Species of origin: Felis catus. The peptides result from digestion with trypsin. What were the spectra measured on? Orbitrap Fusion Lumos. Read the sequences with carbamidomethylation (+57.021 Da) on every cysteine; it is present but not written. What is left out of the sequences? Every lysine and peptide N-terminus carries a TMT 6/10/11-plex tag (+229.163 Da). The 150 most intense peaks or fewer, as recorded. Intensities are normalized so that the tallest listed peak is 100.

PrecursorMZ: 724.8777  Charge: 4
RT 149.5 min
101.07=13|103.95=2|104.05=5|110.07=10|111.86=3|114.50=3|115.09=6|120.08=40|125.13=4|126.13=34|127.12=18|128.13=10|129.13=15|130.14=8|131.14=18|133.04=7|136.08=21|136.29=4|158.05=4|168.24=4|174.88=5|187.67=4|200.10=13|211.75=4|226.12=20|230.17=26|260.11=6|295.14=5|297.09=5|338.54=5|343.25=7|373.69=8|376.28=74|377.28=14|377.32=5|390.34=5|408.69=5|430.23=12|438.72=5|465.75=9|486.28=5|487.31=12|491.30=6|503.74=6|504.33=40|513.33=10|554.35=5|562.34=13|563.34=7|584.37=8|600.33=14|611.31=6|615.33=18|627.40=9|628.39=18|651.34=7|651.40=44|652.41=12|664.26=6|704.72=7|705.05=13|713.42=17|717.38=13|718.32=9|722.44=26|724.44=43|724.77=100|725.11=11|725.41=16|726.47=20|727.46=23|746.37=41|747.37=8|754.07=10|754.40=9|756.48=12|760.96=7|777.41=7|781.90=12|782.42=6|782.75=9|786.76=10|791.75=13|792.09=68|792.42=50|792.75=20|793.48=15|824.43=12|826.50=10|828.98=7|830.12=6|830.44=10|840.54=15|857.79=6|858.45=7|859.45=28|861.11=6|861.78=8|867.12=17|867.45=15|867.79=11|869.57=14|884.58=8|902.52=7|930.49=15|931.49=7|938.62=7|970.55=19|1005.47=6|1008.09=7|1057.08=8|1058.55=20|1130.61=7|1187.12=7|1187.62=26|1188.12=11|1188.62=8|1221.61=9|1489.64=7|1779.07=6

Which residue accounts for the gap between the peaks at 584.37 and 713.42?
The peaks are 129.05 apart, matching glutamate (E) with residue mass 129.04.

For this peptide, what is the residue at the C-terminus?
Lysine, K.

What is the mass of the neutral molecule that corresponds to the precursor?
Using (m/z − 1.00728) × 4, the mass is 2895.482 Da.

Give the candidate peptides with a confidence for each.
QEQMLAQYIESFTQGSIEAHK
Probability: 99%

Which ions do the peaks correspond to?
376.28 = y1, 746.37 = b4, 120.08 = imm. F, 126.13 = reporter, 859.45 = b5, 230.17 = whole tag, 136.08 = imm. Y, 1058.55 = b7, 970.55 = y7, 615.33 = b3, 127.12 = reporter, 131.14 = reporter, 713.42 = y4, 129.13 = reporter, 930.49 = b6, 377.28 = y1 M+1, 600.33 = y9++, 101.07 = imm. Q, 717.38 = y11++, 781.90 = y12++, 826.50 = y5, 110.07 = imm. H, 513.33 = y2, 128.13 = reporter, 1221.61 = b8, 584.37 = y3, 130.14 = reporter, 747.37 = b4 M+1, 931.49 = b6 M+1, 104.05 = imm. M
Probable co-eluting peptide: LLGNVLVCVLAHHFGHDFNPQVQAAFQK, charge 5, m/z 724.40; its peaks: 504.33 = y2, 627.40 = b4, 651.40 = y3, 722.44 = y4, 726.47 = b5, 793.48 = y5, 938.62 = b7